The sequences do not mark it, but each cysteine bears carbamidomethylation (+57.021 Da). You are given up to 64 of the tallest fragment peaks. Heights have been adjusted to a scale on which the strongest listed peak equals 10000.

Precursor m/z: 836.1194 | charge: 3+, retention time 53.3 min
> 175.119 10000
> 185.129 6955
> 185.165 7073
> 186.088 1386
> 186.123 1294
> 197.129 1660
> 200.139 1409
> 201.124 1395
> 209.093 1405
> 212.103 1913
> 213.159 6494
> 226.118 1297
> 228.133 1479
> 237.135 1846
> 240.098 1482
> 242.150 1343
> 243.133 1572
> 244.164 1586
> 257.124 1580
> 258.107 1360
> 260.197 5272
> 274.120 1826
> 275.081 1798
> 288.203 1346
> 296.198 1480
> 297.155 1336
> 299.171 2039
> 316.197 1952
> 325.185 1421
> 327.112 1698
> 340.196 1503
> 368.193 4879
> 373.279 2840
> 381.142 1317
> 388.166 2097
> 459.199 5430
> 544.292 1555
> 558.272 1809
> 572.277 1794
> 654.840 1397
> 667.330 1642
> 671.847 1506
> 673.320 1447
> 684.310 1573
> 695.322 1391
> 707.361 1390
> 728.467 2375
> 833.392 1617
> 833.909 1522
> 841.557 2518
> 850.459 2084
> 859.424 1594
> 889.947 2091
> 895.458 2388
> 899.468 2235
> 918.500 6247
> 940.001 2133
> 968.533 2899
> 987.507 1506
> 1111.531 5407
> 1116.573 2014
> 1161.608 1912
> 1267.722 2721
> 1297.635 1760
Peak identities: 260.197 y2, 373.279 y3, 728.467 y6, 841.557 y7, 1267.722 y12, 918.500 y17(2+), 1161.608 y21(2+), 185.129 b2, 299.171 b3, 459.199 b4, 572.277 b5, 895.458 b8, 1111.531 b10, 833.392 b16(2+), 889.947 b17(2+), 544.292 a5, 388.166 internal NCI
Assignment: IANCIVHSTDKGPNSALVQQLIK - high
Mods: only the fixed ones
Calculated mass: 2505.3373 Da
From protein: Serine/threonine-protein phosphatase 6 regulatory subunit 3 (PPP6R3, Q5H9R7)
Protein positions: 464-486
Species: Homo sapiens
Residues whose order the peaks leave open: I1-A2, H7-S8, T9-D10, G12-A16, V18-Q20, I22-K23

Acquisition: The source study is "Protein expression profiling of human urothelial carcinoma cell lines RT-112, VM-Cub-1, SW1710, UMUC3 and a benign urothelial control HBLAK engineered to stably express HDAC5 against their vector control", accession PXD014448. Source species: Homo sapiens. Conditions of this sample: strain: VM-CUB-1; material: cultured cells; genotype: empty vector control; health: urothelial carcinoma; medium: DMEM GlutaMAX with 10% fetal calf serum. The enzyme used for digestion was trypsin. Mass spectrometer: Q Exactive. Fragmentation method: HCD.